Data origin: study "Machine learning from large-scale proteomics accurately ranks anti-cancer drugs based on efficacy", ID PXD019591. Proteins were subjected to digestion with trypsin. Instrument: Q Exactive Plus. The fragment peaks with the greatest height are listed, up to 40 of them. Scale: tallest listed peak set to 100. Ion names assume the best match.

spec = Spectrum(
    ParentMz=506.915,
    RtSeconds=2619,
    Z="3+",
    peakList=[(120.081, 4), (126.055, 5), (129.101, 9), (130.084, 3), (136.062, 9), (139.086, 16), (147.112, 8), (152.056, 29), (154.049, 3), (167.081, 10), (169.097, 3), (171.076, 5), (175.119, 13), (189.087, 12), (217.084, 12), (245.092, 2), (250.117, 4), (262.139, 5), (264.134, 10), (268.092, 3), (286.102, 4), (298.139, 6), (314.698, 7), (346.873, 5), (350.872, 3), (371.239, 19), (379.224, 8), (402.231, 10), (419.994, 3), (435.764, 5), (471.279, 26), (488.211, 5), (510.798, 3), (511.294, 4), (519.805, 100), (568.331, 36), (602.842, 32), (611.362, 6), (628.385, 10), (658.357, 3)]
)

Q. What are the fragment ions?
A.
175.119 y1 +R
628.385 y5
314.698 y5²⁺
371.239 y6²⁺ +L
435.764 y7²⁺ +E
471.279 y8²⁺ +A
519.805 y9²⁺ +P
568.331 y10²⁺ +P
379.224 y10³⁺
217.084 b2 +SE
611.362 y5-NH3
510.798 y9-H2O²⁺
511.294 y9-NH3²⁺
602.842 y11-H3PO4²⁺
286.102 b3-H3PO4
189.087 a2
169.097 PA internal
298.139 PAE internal

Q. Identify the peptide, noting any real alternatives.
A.
1. SES[+79.9663]PPAELPSLRR - secure, 99%